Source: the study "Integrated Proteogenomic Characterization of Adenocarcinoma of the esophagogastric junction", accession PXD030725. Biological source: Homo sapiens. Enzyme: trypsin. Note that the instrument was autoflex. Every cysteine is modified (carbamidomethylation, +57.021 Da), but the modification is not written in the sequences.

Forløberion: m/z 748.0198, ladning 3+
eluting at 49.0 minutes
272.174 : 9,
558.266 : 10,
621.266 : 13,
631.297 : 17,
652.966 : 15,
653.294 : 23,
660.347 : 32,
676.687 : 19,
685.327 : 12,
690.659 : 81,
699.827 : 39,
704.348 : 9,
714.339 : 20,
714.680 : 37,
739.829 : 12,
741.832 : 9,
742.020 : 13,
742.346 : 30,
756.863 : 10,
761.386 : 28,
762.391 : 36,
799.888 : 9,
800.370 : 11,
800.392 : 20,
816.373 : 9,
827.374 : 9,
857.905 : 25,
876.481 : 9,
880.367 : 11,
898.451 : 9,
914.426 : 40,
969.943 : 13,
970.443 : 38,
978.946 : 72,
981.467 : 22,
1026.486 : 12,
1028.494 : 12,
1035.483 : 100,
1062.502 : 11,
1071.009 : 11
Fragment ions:
660.347: y5
761.386: y6
898.451: y7
631.297: y10 2+
699.827: y11 2+
799.888: y13 2+
914.426: y15 2+
978.946: y16 2+
652.966: y16 3+
1035.483: y17 2+
690.659: y17 3+
1071.009: y18 2+
714.339: y18 3+
981.467: b9
827.374: b15 2+
969.943: y16-H2O 2+
970.443: y16-NH3 2+
1026.486: y17-H2O 2+
1062.502: y18-NH3 2+
742.020: parent-H2O 3+
742.346: parent-NH3 3+
714.680: y18 3+ 13C
Peptide call: TALENDSLHFSEHTALWDR
Conf.: 99%
Mods: none | Precursor error: -3.3 ppm | Bond coverage: 11 of 18 | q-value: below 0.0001 | Protein match: Isoform 2 of cAMP-dependent protein kinase catalytic subunit beta (PRKACB, P22694-2) | Protein positions: 43-61 | Species: Homo sapiens | Observed mass: 2241.038 Da | Stretches of unproven order: N5-D6, S7-L8, F10-E12, L16-R19